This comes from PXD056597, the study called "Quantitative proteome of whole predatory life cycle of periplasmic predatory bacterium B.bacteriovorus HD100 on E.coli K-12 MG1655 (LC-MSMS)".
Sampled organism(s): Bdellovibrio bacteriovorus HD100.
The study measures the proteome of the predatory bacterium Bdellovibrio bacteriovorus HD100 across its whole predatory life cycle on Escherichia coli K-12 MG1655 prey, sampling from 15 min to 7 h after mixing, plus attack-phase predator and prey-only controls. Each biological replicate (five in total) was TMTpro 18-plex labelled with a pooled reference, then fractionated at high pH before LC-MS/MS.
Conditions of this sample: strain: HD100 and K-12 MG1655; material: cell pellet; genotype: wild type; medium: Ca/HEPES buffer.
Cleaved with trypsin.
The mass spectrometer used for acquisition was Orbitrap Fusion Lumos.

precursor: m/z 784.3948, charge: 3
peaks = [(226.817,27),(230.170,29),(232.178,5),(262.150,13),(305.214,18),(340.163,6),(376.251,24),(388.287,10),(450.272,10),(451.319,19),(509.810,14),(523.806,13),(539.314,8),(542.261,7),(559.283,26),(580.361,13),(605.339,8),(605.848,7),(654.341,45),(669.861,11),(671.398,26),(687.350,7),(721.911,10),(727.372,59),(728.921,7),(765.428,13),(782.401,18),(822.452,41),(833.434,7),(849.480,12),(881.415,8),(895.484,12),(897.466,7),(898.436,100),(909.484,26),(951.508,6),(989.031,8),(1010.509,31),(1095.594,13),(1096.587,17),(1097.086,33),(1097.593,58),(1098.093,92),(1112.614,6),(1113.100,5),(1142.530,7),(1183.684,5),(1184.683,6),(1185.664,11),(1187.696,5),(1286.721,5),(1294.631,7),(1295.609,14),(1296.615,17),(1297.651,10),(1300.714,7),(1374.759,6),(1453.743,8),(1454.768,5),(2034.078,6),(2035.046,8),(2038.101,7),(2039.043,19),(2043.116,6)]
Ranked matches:
  (tmtpro)-RPAGVNFYEDPNQPAESR (confidence 90%)
Mods: a TMTpro tag on the N-terminus
Calculated monoisotopic mass: 2350.1627 Da
Mass error: -0.0 ppm
Explained intensity: 27%
Bonds covered: 8 of 17
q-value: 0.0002
Protein: Transglycosylase SLT domain-containing protein (Bd0645, Q6MQ40)
Protein positions: 265-282
Measured neutral mass: 2350.163 Da
Matched peaks: 262.150 y2, 559.283 y5, 687.350 y6, 898.436 y8, 450.272 b6²⁺, 523.806 b7²⁺, 605.339 b8²⁺, 669.861 b9²⁺, 1453.743 b10, 727.372 b10²⁺, 542.261 y5-NH3, 881.415 y8-NH3, 340.163 int PNQ, 305.214 cleaved tag